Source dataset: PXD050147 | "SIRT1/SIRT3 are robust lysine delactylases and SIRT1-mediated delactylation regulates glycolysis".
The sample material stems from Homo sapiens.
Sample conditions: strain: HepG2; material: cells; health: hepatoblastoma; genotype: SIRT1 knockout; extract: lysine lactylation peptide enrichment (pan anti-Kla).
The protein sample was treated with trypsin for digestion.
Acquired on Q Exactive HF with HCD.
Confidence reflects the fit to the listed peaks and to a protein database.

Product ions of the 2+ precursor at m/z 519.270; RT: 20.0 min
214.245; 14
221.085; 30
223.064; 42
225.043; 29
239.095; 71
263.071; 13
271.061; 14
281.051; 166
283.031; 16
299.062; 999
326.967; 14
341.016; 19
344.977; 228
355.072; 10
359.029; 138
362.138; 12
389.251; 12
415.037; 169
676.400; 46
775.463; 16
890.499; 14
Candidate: M(+15.99)DVSK(+72.02)ITR
Estimated confidence: low
Measured neutral mass: 1036.525 Da
Peak annotations:
214.245; 14 ?
221.085; 30 ?
223.064; 42 ?
225.043; 29 ?
239.095; 71 ?
263.071; 13 b(2)
271.061; 14 ?
281.051; 166 ?
283.031; 16 ?
299.062; 999 ?
326.967; 14 ?
341.016; 19 ?
344.977; 228 ?
355.072; 10 ?
359.029; 138 ?
362.138; 12 b(3)
389.251; 12 y(3)
415.037; 169 ?
676.400; 46 y(5)
775.463; 16 y(6)
890.499; 14 y(7)